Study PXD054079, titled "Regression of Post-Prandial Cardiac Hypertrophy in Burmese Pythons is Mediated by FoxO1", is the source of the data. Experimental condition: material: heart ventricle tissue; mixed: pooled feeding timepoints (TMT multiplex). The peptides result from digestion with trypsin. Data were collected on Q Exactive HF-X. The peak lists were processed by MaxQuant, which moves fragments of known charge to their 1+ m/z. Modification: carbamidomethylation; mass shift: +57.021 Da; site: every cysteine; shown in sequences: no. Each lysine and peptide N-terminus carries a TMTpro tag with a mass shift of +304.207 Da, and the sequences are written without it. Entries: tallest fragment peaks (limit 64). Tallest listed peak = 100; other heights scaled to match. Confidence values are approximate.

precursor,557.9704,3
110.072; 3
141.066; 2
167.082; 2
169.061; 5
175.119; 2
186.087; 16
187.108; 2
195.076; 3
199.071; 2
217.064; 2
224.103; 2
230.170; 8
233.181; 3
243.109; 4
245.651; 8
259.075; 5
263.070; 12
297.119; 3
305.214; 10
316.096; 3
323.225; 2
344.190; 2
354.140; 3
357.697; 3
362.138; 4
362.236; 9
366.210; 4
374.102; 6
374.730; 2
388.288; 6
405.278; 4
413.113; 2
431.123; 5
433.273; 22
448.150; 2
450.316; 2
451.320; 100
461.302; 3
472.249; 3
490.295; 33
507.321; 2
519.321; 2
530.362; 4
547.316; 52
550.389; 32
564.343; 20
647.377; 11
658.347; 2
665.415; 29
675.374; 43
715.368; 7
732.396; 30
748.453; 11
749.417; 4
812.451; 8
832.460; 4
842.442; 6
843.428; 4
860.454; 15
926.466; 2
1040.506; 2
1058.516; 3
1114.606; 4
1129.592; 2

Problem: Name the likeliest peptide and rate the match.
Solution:
- GAGGQGQM[+15.9949]DVK - 99%

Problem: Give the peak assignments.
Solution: y1 = 451.320 | y2 = 550.389 | y3 = 665.415 | y4 = 812.451 | b1 = 362.236 | b2 = 433.273 | b3 = 490.295 | b4 = 547.316 | b5 = 675.374 | b6 = 732.396 | b7 = 860.454 | y4-CH4SO = 748.453 | b5-NH3 = 658.347 | b6-NH3 = 715.368 | b7-H2O = 842.442 | b7-NH3 = 843.428 | b9-CH4SO = 1058.516 | a2 = 405.278 | a4 = 519.321 | a5 = 647.377 | a7 = 832.460 | int(GQ) = 186.087 | int(GGQ) = 243.109 | int(M[+15.9949]D) = 263.070 | int(M[+15.9949]DV) = 362.138 | int(GQM[+15.9949]D) = 448.150 | cleaved tag = 305.214

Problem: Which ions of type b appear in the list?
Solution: b1, b2, b3, b4, b5, b6 and b7.